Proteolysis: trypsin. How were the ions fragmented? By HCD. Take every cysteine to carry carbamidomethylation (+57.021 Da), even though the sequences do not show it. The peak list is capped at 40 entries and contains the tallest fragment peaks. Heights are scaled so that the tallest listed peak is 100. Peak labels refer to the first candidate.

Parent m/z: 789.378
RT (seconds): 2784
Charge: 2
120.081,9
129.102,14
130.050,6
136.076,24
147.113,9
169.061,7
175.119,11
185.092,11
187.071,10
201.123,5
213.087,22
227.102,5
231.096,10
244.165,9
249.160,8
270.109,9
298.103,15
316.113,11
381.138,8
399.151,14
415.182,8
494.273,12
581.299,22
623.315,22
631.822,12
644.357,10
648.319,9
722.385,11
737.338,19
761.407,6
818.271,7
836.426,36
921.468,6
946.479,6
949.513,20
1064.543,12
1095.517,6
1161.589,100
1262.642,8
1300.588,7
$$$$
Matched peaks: y1 +R (175.119); y4 +AFT (494.273); y5 +E (623.315); y6 +V (722.385); y7 +N (836.426); y8 +I (949.513); y9 +D (1064.543); y10 +P (1161.589); y10 2+ (581.299); y11 +T (1262.642); y11 2+ (631.822); b2 +EG (187.071); b3 +E (316.113); b2-H2O (169.061); b3-H2O (298.103); b4-H2O (399.151); internal-PD-CO (185.092); internal-PD (213.087); internal-ET (231.096); Imm-F (120.081)
Plausible peptides:
* EGETPDINVEAFTR - 0.99
Mods: none
Explained intensity: 68%
Backbone bonds with an ion: 10 of 13
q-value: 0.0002
Residues whose order the peaks leave open: E1-G2, A11-T13